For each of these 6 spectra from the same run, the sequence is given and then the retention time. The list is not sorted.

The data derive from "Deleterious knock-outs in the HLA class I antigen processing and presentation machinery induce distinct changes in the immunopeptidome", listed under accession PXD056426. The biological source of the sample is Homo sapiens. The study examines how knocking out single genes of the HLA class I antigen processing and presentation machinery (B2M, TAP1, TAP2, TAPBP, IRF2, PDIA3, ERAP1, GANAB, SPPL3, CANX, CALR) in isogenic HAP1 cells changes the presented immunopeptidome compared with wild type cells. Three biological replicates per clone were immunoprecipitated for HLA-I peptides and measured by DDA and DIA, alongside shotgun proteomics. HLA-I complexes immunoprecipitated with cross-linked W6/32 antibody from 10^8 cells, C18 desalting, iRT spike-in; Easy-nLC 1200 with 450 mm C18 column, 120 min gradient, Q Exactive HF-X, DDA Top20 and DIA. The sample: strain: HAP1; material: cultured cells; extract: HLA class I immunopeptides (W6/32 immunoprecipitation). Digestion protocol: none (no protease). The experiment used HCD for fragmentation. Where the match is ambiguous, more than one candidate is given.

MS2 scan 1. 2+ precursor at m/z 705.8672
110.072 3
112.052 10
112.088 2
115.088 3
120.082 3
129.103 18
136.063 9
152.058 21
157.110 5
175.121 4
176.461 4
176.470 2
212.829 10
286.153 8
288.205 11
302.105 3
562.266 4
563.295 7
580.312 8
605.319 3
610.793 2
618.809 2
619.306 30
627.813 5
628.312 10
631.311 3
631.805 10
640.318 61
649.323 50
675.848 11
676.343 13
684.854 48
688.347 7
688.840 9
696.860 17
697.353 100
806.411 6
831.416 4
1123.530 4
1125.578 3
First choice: REYRPEYERL
ID confidence: 99%
Assignments:
112.088,immonium R-NH3
286.153,b2
288.205,y2
562.266,b8++
563.295,y8++
580.312,y4
605.319,b4
618.809,y9-H2O++
619.306,y9-NH3++
627.813,y9++
631.311,b9-H2O++
631.805,b9-NH3++
640.318,b9++
696.860,prec-H2O++
697.353,prec-NH3++
806.411,y6
831.416,b6
1123.530,b8
1125.578,y8
Elution time: 40.0 minutes

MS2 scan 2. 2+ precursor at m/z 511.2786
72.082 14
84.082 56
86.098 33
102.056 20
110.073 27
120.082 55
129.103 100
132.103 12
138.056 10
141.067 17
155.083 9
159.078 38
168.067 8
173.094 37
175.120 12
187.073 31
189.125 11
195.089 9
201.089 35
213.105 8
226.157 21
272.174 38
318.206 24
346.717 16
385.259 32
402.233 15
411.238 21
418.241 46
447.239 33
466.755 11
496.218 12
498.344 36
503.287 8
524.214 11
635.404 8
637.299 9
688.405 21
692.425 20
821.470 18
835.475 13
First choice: AEEGHIIPR
ID confidence: 99%
Assignments:
86.098,immonium L/I
102.056,immonium E
110.073,immonium H
159.078,internal-EG-CO
173.094,a2
175.120,y1
187.073,internal-EG
195.089,internal-GH
201.089,b2
272.174,y2
318.206,y5++
346.717,y6++
385.259,y3
402.233,y7-H2O++
411.238,y7++
466.755,y8-H2O++
496.218,a5
498.344,y4
524.214,b5
635.404,y5
637.299,b6
692.425,y6
821.470,y7
Elution time: 34.9 minutes

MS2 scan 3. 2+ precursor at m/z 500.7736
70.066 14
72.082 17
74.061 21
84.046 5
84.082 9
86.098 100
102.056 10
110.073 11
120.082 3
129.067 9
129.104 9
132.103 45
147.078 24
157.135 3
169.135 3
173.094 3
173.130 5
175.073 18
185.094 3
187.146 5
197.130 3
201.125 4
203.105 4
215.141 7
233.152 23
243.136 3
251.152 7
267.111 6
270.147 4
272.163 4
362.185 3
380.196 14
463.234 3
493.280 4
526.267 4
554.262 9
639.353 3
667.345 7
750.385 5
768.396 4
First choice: SSIEHLTTL
ID confidence: 99%
Assignments:
74.061,immonium T
84.046,immonium E-H2O
86.098,immonium L/I
102.056,immonium E
110.073,immonium H
132.103,y1
147.078,a2
173.130,internal-SI-CO
175.073,b2
185.094,internal-TT-H2O
201.125,internal-SI
203.105,internal-TT
215.141,y2-H2O
233.152,y2
243.136,internal-IE
251.152,internal-HL
267.111,internal-EH
270.147,b3-H2O
362.185,internal-IEH-H2O
380.196,internal-IEH
493.280,internal-IEHL
526.267,a5
554.262,b5
639.353,a6
667.345,b6
750.385,b7-H2O
768.396,b7
Elution time: 65.6 minutes

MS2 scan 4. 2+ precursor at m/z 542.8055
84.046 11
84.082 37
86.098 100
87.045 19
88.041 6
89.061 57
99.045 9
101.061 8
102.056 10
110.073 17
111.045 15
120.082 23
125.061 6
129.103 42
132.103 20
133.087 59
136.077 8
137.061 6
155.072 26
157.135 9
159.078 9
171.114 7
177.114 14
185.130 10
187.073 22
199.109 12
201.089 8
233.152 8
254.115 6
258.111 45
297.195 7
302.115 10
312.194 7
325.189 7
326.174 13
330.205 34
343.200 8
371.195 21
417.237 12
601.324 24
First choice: GEALLPSSPTL
ID confidence: 99%
Assignments:
84.046,immonium E-H2O
86.098,immonium L/I
102.056,immonium E
132.103,y1
159.078,a2
187.073,b2
233.152,y2
258.111,b3
312.194,y3-H2O
330.205,y3
343.200,a4
371.195,b4
417.237,y4
601.324,y6
Elution time: 95.4 minutes

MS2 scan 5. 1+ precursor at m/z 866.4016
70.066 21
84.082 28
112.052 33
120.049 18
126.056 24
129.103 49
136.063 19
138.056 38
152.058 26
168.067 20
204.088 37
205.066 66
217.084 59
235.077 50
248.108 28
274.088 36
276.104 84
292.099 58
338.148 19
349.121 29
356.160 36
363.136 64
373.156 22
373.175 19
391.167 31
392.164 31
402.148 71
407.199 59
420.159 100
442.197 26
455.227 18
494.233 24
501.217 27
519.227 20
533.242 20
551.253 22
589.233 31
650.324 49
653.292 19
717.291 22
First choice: SEVGSM(ox)GAL
ID confidence: 98%
Assignments:
217.084,b2
274.088,internal-GSM(ox)-H2O
276.104,internal-M(ox)GA
292.099,internal-GSM(ox)
349.121,internal-GSM(ox)G
363.136,internal-SM(ox)GA
373.175,b4
391.167,internal-VGSM(ox)
407.199,y4
442.197,b5-H2O
494.233,y5
533.242,y6-H2O
551.253,y6
589.233,b6-H2O
650.324,y7
717.291,b8-H2O
Elution time: 46.4 minutes

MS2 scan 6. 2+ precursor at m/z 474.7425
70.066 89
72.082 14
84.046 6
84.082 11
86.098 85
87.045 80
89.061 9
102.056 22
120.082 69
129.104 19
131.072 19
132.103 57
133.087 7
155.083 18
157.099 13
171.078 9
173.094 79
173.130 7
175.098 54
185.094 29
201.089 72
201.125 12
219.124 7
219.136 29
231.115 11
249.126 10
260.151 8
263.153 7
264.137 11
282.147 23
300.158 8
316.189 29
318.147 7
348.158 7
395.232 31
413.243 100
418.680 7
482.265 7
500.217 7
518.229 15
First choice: AEFTSPPSL
ID confidence: 99%
Assignments:
70.066,immonium P
84.046,immonium E-H2O
86.098,immonium L/I
102.056,immonium E
120.082,immonium F
132.103,y1
157.099,internal-SP-CO
173.094,a2
185.094,internal-SP
201.089,b2
201.125,y2-H2O
219.136,y2
231.115,internal-FT-H2O
249.126,internal-FT
264.137,internal-SPP-H2O
282.147,internal-SPP
316.189,y3
348.158,b3
395.232,y4-H2O
413.243,y4
482.265,y5-H2O
518.229,b5-H2O
Elution time: 80.0 minutes